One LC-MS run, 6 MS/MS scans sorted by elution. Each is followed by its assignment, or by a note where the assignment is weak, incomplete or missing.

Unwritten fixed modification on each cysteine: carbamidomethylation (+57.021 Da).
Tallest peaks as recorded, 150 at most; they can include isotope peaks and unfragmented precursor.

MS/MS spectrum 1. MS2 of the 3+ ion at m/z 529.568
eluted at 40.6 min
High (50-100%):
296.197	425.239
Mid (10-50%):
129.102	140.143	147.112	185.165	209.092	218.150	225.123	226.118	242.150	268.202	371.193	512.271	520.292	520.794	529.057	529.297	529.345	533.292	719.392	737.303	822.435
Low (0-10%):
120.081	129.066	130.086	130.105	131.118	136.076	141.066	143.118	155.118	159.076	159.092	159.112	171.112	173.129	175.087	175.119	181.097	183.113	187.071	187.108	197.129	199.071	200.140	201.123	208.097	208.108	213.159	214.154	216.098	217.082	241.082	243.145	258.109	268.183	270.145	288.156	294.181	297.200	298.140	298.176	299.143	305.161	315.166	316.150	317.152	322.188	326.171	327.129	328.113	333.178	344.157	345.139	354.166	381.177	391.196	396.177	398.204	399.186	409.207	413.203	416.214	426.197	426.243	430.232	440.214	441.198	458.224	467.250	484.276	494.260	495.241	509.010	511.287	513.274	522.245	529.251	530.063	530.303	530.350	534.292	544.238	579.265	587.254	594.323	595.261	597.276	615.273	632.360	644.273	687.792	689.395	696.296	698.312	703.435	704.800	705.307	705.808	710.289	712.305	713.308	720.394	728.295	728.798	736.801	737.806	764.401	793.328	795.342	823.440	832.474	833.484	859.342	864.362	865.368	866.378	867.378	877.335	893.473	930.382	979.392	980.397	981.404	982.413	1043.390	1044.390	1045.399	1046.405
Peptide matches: {"IGENKDAM(+15.99)DGW(+31.99)FR": 0.40}
Observed mass: 1585.682 Da
What each peak is: Imm-F at 120.081, a2 at 143.118, Imm-W at 159.092, b2 at 171.112, y1 at 175.119, y2-NH3 at 305.161, y2 at 322.188, y3-H2O at 522.245, y4-H2O at 579.265, y9++ at 587.254, y4 at 597.276, y10++ at 644.273, y12-CH4SO++ at 705.307, y12-CH4SO++ isotope at 705.808, y5 at 712.305, y5 isotope at 713.308, y12-H2O++ at 728.295, y12-H2O++ isotope at 728.798, y12++ at 737.303, y12++ isotope at 737.806, y6-CH4SO at 795.342, y6 at 859.342, y7-CH4SO at 866.378, y7-CH4SO isotope at 867.378, y7 at 930.382, y8-CH4SO at 981.404, y8-CH4SO isotope at 982.413, y8 at 1045.399, y8 isotope at 1046.405

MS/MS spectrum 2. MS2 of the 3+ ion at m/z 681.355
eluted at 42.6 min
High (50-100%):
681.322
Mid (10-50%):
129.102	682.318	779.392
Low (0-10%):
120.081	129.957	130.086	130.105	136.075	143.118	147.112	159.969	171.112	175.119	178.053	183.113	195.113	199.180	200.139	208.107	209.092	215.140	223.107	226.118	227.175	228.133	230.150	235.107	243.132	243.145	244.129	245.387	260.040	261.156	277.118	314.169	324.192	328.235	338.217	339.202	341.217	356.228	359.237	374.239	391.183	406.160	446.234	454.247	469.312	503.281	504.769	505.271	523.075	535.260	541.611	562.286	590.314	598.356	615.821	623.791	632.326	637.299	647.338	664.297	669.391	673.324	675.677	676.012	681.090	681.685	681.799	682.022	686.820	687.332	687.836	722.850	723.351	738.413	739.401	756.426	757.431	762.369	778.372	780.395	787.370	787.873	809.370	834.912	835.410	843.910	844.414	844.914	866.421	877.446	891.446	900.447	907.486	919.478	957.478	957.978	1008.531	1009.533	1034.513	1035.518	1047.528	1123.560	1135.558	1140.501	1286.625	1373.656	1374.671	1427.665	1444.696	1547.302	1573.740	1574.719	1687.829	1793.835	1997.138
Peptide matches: {"LNKLEAMQLFSLCAFEK": 0.65}
Observed mass: 2041.043 Da
What each peak is: Imm-F at 120.081, y1-H2O at 129.102, y1-NH3 at 130.086, y1-H2O isotope at 130.105, y1 at 147.112, a2 at 200.139, b2 at 228.133, internal LEA at 314.169, a3 at 328.235, b3-H2O at 338.217, b3-NH3 at 339.202, b3 at 356.228, b4 at 469.312, b5 at 598.356, b6 at 669.391, prec-NH3+++ at 675.677, prec-NH3+++ isotope at 676.012, y11++ at 687.332, y11++ isotope at 687.836, y12++ at 722.850, y13-H2O++ at 778.372, y13++ at 787.370, y13++ isotope at 787.873, y14-H2O++ at 834.912, y14-H2O++ isotope at 835.410, y14++ at 843.910, y14++ isotope at 844.414, y14++ 2nd isotope at 844.914, y11 at 1373.656, y11 isotope at 1374.671, y12-NH3 at 1427.665, y12 at 1444.696, y13 at 1573.740

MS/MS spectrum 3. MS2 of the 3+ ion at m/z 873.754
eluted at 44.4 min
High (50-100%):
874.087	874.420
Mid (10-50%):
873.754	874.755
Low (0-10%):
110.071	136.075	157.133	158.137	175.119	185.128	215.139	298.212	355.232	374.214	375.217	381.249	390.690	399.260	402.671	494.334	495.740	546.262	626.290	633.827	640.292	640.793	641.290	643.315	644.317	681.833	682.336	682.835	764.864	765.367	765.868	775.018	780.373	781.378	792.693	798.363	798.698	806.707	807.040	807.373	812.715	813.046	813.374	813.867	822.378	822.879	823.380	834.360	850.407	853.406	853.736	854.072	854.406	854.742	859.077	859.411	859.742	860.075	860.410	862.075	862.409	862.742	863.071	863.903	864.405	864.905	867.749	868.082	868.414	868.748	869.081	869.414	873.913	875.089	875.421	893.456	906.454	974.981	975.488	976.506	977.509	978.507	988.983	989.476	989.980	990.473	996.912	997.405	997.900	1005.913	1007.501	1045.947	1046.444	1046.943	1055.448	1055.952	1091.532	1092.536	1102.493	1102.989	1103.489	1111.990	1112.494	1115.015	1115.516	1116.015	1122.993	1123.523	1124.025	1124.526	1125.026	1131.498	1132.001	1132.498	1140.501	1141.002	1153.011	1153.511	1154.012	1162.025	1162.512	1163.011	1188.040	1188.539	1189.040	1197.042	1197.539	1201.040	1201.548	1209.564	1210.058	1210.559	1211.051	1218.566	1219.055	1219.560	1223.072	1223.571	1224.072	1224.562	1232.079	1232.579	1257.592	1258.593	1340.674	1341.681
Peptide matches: {"AILTLVNNDDRDSYNLHPGDAQR and a sodium ion in place of a proton (+21.982 Da), position not fixed by the fragments": 0.90}
Observed mass: 2618.240 Da
What each peak is: Imm-H at 110.071, Imm-Y at 136.075, a2 at 157.133, a2 isotope at 158.137, y1 at 175.119, b2 at 185.128, internal LT at 215.139, b3 at 298.212, y3 at 374.214, y3 isotope at 375.217, b4-H2O at 381.249, y7++ at 390.690, b4 at 399.260, b5-H2O at 494.334, y9-NH3++ at 495.740, y5 at 546.262, y6-NH3 at 626.290, y6 at 643.315, y6 isotope at 644.317, b12++ at 681.833, b12++ isotope at 682.336, b12++ 2nd isotope at 682.835, y13++ at 764.864, y13++ isotope at 765.367, y13++ 2nd isotope at 765.868, y7 at 780.373, y7 isotope at 781.378, b14-NH3++ at 798.363, y14-NH3++ at 813.867, y14++ at 822.378, y14++ isotope at 822.879, y14++ 2nd isotope at 823.380, b15++ at 863.903, b15++ isotope at 864.405, b15++ 2nd isotope at 864.905, prec-H2O+++ at 867.749, prec-NH3+++ at 868.082, prec-NH3+++ isotope at 868.414, prec-NH3+++ 2nd isotope at 868.748, prec-NH3+++ 3rd isotope at 869.081, prec+++ at 873.754, prec+++ isotope at 874.087, prec+++ 2nd isotope at 874.420, prec+++ 3rd isotope at 874.755, y8 at 893.456, b9 at 976.506, b9 isotope at 977.509, b9 2nd isotope at 978.507, y9 at 1007.501, y18-NH3++ at 1045.947, y18-NH3++ isotope at 1046.444, y18-NH3++ 2nd isotope at 1046.943, b10 at 1091.532, b10 isotope at 1092.536, y19-NH3++ at 1102.493, y19-NH3++ isotope at 1102.989, y19-NH3++ 2nd isotope at 1103.489, b20-NH3++ at 1115.015, b20-NH3++ isotope at 1115.516, b20-NH3++ 2nd isotope at 1116.015, b20++ at 1123.523, b20++ isotope at 1124.025, b20++ 2nd isotope at 1124.526, b20++ 3rd isotope at 1125.026, y20-NH3++ at 1153.011, y20-NH3++ isotope at 1153.511, y20-NH3++ 2nd isotope at 1154.012, y21-NH3++ at 1209.564, y21-NH3++ isotope at 1210.058, y21-NH3++ 2nd isotope at 1210.559, y21-NH3++ 3rd isotope at 1211.051, b22++ at 1223.072, b22++ isotope at 1223.571, b22++ 2nd isotope at 1224.072, y11 at 1257.592, y11 isotope at 1258.593

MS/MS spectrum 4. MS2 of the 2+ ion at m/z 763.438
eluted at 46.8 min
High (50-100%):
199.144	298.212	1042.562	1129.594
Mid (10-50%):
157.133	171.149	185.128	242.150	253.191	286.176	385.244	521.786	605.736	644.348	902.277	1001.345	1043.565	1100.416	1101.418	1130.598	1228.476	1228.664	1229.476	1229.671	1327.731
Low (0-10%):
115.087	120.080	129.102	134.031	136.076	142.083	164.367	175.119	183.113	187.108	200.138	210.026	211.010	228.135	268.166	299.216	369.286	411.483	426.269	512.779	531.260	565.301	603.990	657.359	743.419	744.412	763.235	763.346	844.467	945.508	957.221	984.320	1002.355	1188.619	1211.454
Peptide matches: {"VVVVSPTTVINQNR": 0.75}
Observed mass: 1524.861 Da
What each peak is: a2 at 171.149, y1 at 175.119, internal VS at 187.108, b2 at 199.144, internal IN-CO at 200.138, internal IN at 228.135, internal VVS-H2O at 268.166, internal VVS at 286.176, b3 at 298.212, b3 isotope at 299.216, internal VVVS at 385.244, y9-H2O++ at 512.779, y9++ at 521.786, y4 at 531.260, y10++ at 565.301, y5 at 644.348, y6 at 743.419, y7 at 844.467, y8 at 945.508, y9 at 1042.562, y9 isotope at 1043.565, y10 at 1129.594, y10 isotope at 1130.598, y11 at 1228.664, y11 isotope at 1229.671, y12 at 1327.731

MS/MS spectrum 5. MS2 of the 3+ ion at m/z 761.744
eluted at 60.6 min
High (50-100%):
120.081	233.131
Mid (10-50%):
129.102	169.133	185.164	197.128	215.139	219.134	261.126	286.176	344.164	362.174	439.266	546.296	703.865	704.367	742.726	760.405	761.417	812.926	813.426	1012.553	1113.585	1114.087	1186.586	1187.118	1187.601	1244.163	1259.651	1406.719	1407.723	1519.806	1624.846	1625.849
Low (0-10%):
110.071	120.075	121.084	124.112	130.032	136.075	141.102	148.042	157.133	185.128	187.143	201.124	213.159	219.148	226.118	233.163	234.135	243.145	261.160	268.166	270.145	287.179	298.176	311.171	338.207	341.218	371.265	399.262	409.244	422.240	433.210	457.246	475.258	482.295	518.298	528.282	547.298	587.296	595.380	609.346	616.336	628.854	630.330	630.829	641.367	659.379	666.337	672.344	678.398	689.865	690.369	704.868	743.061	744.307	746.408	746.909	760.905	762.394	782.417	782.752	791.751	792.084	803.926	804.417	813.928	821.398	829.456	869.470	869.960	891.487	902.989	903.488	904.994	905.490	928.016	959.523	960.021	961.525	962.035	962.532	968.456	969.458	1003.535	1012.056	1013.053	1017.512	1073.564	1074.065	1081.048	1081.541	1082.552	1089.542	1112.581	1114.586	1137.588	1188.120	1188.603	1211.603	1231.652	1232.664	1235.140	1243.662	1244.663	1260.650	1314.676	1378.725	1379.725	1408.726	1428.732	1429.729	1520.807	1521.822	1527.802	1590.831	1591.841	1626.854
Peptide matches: {"M(+15.99)ITLAIPVNKPGRFESFFLS": 0.99}
Elemental formula: C107H167N25O28S; Monoisotopic mass: 2282.2133 Da; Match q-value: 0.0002; Observed mass: 2282.210 Da; Residues the ladder does not order: M1-I2, G12-F17, L19-S20
What each peak is: Imm-F at 120.081, Imm-F isotope at 121.084, internal LA-CO at 157.133, internal LA at 185.128, internal IT-CO at 187.143, b2-CH4SO at 197.128, y2-H2O at 201.124, internal IT at 215.139, y2 at 219.134, a2 at 233.131, internal FL-CO at 233.163, a2 isotope at 234.135, internal NK at 243.145, b2 at 261.126, internal FL at 261.160, internal TLA-H2O at 268.166, internal TLA at 286.176, internal TLA isotope at 287.179, b3-CH4SO at 298.176, internal PVN at 311.171, b3-H2O at 344.164, b3 at 362.174, internal ITLA at 399.262, internal PVNK at 439.266, b4-H2O at 457.246, b4 at 475.258, b5-CH4SO at 482.295, a5 at 518.298, b5-H2O at 528.282, b5 at 546.296, b5 isotope at 547.298, internal PGRFE at 587.296, b6-CH4SO at 595.380, b6-H2O at 641.367, b6 at 659.379, y14-H2O++ at 803.926, y14-NH3++ at 804.417, y14++ at 812.926, y14++ isotope at 813.426, y14++ 2nd isotope at 813.928, y15++ at 869.470, y16++ at 904.994, y16++ isotope at 905.490, b17++ at 959.523, b17++ isotope at 960.021, y17++ at 961.525, y18-NH3++ at 1003.535, y18++ at 1012.056, y18++ isotope at 1012.553, y18++ 2nd isotope at 1013.053, y9 at 1089.542, y10 at 1186.586, y11 at 1314.676, y12 at 1428.732, y12 isotope at 1429.729, y13 at 1527.802, y14 at 1624.846, y14 isotope at 1625.849, y14 2nd isotope at 1626.854

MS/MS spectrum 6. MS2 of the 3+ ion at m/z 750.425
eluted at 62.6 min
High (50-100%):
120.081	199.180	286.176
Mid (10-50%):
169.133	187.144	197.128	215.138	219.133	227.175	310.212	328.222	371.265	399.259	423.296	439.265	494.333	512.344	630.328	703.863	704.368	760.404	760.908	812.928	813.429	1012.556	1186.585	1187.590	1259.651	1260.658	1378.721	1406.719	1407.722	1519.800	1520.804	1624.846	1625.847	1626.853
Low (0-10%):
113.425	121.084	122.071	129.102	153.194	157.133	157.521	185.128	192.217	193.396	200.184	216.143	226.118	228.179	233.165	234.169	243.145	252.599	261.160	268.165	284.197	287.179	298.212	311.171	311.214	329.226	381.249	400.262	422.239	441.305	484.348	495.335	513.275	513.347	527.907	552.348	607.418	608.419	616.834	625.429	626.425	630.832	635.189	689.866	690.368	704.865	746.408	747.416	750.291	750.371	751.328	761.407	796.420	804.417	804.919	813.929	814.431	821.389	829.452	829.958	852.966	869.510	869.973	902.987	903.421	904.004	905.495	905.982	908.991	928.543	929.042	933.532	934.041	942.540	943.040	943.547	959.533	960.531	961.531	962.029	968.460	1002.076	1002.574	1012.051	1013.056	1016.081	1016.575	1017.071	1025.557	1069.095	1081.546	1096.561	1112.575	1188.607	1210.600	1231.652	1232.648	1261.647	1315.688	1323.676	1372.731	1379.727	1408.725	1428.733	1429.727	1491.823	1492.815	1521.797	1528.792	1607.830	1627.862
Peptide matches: {"LITLAIPVNKPGRFESFFLS": 0.99}
Elemental formula: C108H169N25O27; Monoisotopic mass: 2248.2620 Da; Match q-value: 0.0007; Observed mass: 2248.253 Da; Residues the ladder does not order: P7-V8, N9-K10, P11-S16, L19-S20
What each peak is: Imm-F at 120.081, Imm-F isotope at 121.084, internal LA-CO at 157.133, internal PV-CO at 169.133, internal LA at 185.128, internal IT-CO at 187.144, internal PV at 197.128, a2 at 199.180, a2 isotope at 200.184, internal IT at 215.138, internal IT isotope at 216.143, y2 at 219.133, b2 at 227.175, b2 isotope at 228.179, internal FL-CO at 233.165, internal FL-CO isotope at 234.169, internal NK at 243.145, internal FL at 261.160, internal TLA-H2O at 268.165, internal TLA at 286.176, internal TLA isotope at 287.179, internal LAI at 298.212, b3-H2O at 310.212, internal PVN at 311.171, b3-H2O isotope at 311.214, b3 at 328.222, b3 isotope at 329.226, internal AIPV at 381.249, internal ITLA at 399.259, internal ITLA isotope at 400.262, b4-H2O at 423.296, internal PVNK at 439.265, b4 at 441.305, a5 at 484.348, b5-H2O at 494.333, b5-H2O isotope at 495.335, b5 at 512.344, y4 at 513.275, b5 isotope at 513.347, b6-H2O at 607.418, b6-H2O isotope at 608.419, b6 at 625.429, y14-NH3++ at 804.417, y14-NH3++ isotope at 804.919, y14++ at 812.928, y14++ isotope at 813.429, y14++ 2nd isotope at 813.929, y14++ 3rd isotope at 814.431, b17-H2O++ at 933.532, b17-H2O++ isotope at 934.041, b17++ at 942.540, b17++ isotope at 943.040, b17++ 2nd isotope at 943.547, y17++ at 961.531, y17++ isotope at 962.029, y18++ at 1012.051, y18++ isotope at 1012.556, y18++ 2nd isotope at 1013.056, b18++ at 1016.081, b18++ isotope at 1016.575, b18++ 2nd isotope at 1017.071, y10 at 1186.585, y10 isotope at 1187.590, y12 at 1428.733, y12 isotope at 1429.727, y14-NH3 at 1607.830, y14 at 1624.846, y14 isotope at 1625.847, y14 2nd isotope at 1626.853, y14 3rd isotope at 1627.862

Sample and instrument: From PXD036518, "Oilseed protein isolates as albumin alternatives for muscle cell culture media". Cleaved with trypsin. Tandem mass spectra were obtained on Orbitrap Exploris 480 by means of HCD fragmentation.